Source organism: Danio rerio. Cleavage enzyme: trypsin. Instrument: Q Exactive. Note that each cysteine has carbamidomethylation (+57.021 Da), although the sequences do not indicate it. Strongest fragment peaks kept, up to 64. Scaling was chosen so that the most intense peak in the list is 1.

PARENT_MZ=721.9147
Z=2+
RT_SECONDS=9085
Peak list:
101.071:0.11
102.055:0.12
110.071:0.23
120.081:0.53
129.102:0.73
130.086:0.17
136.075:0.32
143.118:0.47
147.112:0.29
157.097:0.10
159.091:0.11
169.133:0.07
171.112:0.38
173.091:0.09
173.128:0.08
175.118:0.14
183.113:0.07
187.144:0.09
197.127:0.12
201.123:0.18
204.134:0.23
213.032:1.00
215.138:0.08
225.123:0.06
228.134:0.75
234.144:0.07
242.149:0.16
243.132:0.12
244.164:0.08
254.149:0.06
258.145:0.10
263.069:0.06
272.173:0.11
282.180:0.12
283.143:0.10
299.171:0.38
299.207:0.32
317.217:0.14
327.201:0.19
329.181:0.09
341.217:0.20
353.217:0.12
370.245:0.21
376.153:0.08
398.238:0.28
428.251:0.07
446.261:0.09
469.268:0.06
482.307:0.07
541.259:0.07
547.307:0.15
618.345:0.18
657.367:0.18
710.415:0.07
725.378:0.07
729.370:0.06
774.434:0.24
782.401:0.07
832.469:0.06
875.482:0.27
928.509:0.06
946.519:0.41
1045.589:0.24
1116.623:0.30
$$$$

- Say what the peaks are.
  y1+ +K 147.112, y2+ +G 204.134, y3+ +I 317.217, y4+ +E 446.261, y5+ +T 547.307, y6+ +A 618.345, y8+ +GV 774.434, y9+ +T 875.482, y10+ +A 946.519, y11+ +V 1045.589, y12+ +A 1116.623, b2+ +AV 171.112, b3+ +G 228.134, b4+ +V 327.201, b5+ +A 398.238, y1-H2O+ 129.102, y1-NH3+ 130.086, y3-H2O+ 299.207, y4-H2O+ 428.251, y10-H2O+ 928.509, a2+ 143.118, a5+ 370.245, internal-VG 157.097, internal-AT 173.091, internal-EI-CO 215.138, internal-EI-H2O 225.123, internal-AVA 242.149, internal-EI 243.132, internal-TGV 258.145, internal-VATG 329.181, internal-VAVA 341.217, E immonium 102.055

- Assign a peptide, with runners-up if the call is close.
  * AVGVAVATGVATEIGK 99%

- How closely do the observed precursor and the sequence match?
  Against the calculated m/z of 721.9143, the error is +0.6 ppm.

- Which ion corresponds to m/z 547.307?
  The m/z 547.307 peak is y5+, meaning the last 5 residues (TEIGK), charge 1+.